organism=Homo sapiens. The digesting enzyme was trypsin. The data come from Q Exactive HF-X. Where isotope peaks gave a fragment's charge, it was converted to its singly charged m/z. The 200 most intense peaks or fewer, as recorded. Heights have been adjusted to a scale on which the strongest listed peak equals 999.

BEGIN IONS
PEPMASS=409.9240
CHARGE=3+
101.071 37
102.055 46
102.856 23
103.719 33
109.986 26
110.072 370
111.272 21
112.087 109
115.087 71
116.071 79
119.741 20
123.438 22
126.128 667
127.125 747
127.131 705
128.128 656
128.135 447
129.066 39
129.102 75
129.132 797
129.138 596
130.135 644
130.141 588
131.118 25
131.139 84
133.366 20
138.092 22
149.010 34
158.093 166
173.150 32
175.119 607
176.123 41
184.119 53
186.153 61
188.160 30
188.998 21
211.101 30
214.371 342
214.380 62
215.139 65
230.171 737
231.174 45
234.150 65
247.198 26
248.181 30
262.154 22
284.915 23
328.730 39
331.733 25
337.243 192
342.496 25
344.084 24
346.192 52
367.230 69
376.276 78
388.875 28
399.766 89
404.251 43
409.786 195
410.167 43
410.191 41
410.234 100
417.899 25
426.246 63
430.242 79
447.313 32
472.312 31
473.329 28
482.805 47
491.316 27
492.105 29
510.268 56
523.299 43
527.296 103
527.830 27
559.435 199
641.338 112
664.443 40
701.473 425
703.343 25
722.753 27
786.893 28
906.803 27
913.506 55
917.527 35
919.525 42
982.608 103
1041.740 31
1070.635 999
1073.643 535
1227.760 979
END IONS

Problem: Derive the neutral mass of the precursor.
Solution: 1226.750 Da = 3 × (m/z − 1.00728).

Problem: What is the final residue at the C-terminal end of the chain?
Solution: Residue: arginine (R).

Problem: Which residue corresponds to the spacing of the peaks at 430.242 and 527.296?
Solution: The gap equals 97.054 and corresponds to proline (P), which has a residue mass of 97.053.

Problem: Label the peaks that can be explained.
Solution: y1 +R = 175.119 | y4 +PSA = 430.242 | y5 +P = 527.296 | y6 +N = 641.338 | b2 +(tmt)-K(tmt)N = 701.473 | b3^2+ +P = 399.766 | b5 +PS = 982.608 | y1-17 = 158.093 | y5-17 = 510.268 | b5-18^2+ = 482.805 | a1 = 559.435 | p-17^3+ = 404.251 | p = 1227.760 | imm R-17 = 112.087 | whole tag = 230.171 | tag reporter = 126.128 | tag reporter = 127.125 | tag reporter = 127.131 | tag reporter = 128.128 | tag reporter = 128.135 | tag reporter = 129.132 | tag reporter = 129.138 | tag reporter = 130.135 | tag reporter = 130.141 | tag reporter = 131.139 | y1 iso1 = 176.123 | whole tag iso1 = 231.174

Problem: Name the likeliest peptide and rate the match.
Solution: (tmt)-K(tmt)NPPSAR
Conf.: 98%

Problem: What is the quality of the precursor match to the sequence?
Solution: Compared with the calculated m/z (409.9240), the error amounts to +0.1 ppm.